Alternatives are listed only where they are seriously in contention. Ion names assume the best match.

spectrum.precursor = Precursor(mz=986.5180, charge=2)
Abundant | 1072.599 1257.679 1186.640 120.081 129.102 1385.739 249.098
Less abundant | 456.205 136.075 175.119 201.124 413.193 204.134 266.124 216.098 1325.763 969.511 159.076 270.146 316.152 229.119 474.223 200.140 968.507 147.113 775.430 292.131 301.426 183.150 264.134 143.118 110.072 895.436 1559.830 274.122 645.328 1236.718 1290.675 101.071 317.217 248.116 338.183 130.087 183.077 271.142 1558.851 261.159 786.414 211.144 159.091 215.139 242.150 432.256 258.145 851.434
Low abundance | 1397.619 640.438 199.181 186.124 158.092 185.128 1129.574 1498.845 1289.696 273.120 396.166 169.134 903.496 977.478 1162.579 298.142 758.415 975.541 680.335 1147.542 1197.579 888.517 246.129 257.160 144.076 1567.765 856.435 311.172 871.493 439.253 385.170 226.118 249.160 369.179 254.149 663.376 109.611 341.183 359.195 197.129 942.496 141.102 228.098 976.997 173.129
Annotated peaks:
ion	m/z
y(1) +R	175.119
y(6)	775.430
y(7) +L	888.517
y(8) +S	975.541
y(9) +P	1072.599
y(10) +N	1186.640
y(11) +A	1257.679
y(12) +Q	1385.739
y(13) +L	1498.845
b(2) +DI	229.119
b(3) +S	316.152
b(5) +SA	474.223
y(1)-NH3	158.092
y(6)-NH3	758.415
y(7)-NH3	871.493
b(3)-H2O	298.142
b(4)-H2O	385.170
b(5)-H2O	456.205
a(2)	201.124
internal ISSA	359.195
Q immonium	101.071
Likeliest peptide: DISSALQANPSLTE(cam)LSLR, low, 45%
Neutral mass: 1971.021 Da

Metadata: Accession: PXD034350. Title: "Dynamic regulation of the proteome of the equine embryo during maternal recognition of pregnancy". This sample is of Equus caballus origin. Recorded for this sample: material: embryo (conceptus). Peptides were generated by digestion with trypsin. Fragment spectra were generated by HCD and measured on Q Exactive HF.